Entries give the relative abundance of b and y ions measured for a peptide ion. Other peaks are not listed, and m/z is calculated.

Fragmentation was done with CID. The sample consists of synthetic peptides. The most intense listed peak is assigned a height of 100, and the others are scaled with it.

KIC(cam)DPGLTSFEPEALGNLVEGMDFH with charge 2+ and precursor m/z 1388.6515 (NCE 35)
(402.217,1) b3
(418.172,3) y3
(517.244,74) b4
(549.213,2) y4
(606.234,22) y5
(614.297,1) b5
(671.318,2) b6
(673.326,1) b12^2+
(716.332,1) y13^2+
(735.277,18) y6
(773.366,1) b14^2+
(784.402,10) b7
(829.380,2) y15^2+
(834.345,13) y7
(858.419,1) b16^2+
(885.450,10) b8
(915.441,1) b17^2+
(946.430,2) y17^2+
(947.429,10) y8
(972.482,8) b9
(996.954,1) y18^2+
(1021.517,2) b19^2+
(1053.496,1) y19^2+
(1061.472,8) y9
(1114.549,1) b21^2+
(1118.494,40) y10
(1119.550,40) b10
(1130.533,21) y21^2+
(1180.069,1) b22^2+
(1231.578,25) y11
(1237.583,5) b23^2+
(1248.593,72) b11
(1268.062,1) y23^2+
(1302.615,28) y12
(1324.604,2) y24^2+
(1345.646,2) b12
(1431.657,3) y13
(1474.688,13) b13
(1528.710,100) y14
(1545.725,10) b14
(1657.753,14) y15
(1658.809,38) b15
(1715.831,4) b16
(1804.821,8) y16
(1829.874,5) b17
(1891.853,15) y17
(1942.958,8) b18
(1992.901,11) y18

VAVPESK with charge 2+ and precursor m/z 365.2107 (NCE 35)
(147.113,1) y1
(171.113,50) b2
(230.624,1) y4^2+
(234.145,13) y2
(270.181,40) b3
(280.158,12) y5^2+
(315.676,1) y6^2+
(363.187,1) y3
(460.240,100) y4
(496.277,8) b5
(559.309,98) y5
(583.309,1) b6
(630.346,18) y6

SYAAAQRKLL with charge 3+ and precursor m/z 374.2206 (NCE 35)
(132.102,1) y1
(187.144,1) y3^2+
(245.186,1) y2
(251.103,11) b2
(265.195,1) y4^2+
(322.140,1) b3
(329.224,1) y5^2+
(364.742,3) y6^2+
(373.281,1) y3
(393.177,1) b4
(400.261,6) y7^2+
(435.780,100) y8^2+
(438.738,1) b8^2+
(495.280,1) b9^2+
(517.311,4) y9^2+
(529.382,1) y4
(592.273,1) b6
(657.441,1) y5
(728.478,1) y6
(799.515,1) y7

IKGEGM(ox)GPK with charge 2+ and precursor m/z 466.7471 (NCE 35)
(147.113,10) y1
(224.615,1) y4^2+
(242.186,7) b2
(243.140,9) b5^2+
(244.166,12) y2
(253.126,3) y5^2+
(299.208,3) b3
(301.187,100) y3
(345.168,7) b7^2+
(346.158,4) y7^2+
(410.205,89) y8^2+
(428.250,38) b4
(448.222,52) y4
(485.272,16) b5
(505.244,48) y5
(632.307,76) b6
(634.286,9) y6
(689.329,27) b7
(691.308,24) y7
(786.381,15) b8
(819.403,50) y8

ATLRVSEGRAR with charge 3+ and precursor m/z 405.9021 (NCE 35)
(123.582,1) y2^2+
(173.092,2) b2
(175.119,5) y1
(221.642,5) b4^2+
(230.143,100) y4^2+
(246.156,7) y2
(271.176,1) b5^2+
(286.176,1) b3
(294.664,1) y5^2+
(314.692,1) b6^2+
(338.180,4) y6^2+
(402.257,1) y3
(407.725,1) b8^2+
(442.277,6) b4
(459.279,1) y4
(465.765,1) y8^2+
(485.775,5) b9^2+
(521.294,3) b10^2+
(522.307,8) y9^2+
(541.346,1) b5
(572.831,2) y10^2+
(588.321,1) y5
(628.378,2) b6
(675.353,1) y6
(757.420,29) b7
(774.422,1) y7
(814.442,1) b8
(970.543,1) b9
(1041.580,1) b10
(1043.607,1) y9

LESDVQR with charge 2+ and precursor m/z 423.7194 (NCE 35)
(175.119,4) y1
(243.134,44) b2
(259.140,1) y4^2+
(303.178,4) y2
(330.166,5) b3
(367.177,1) y6^2+
(402.246,12) y3
(445.193,2) b4
(517.273,4) y4
(544.261,2) b5
(604.305,100) y5
(672.320,2) b6
(733.348,6) y6

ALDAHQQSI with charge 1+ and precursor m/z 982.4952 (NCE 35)
(300.155,2) b3
(475.251,2) y4
(508.251,41) b5
(612.310,32) y5
(636.310,89) b6
(683.347,50) y6
(764.369,100) b7
(798.374,24) y7
(851.401,65) b8
(911.458,1) y8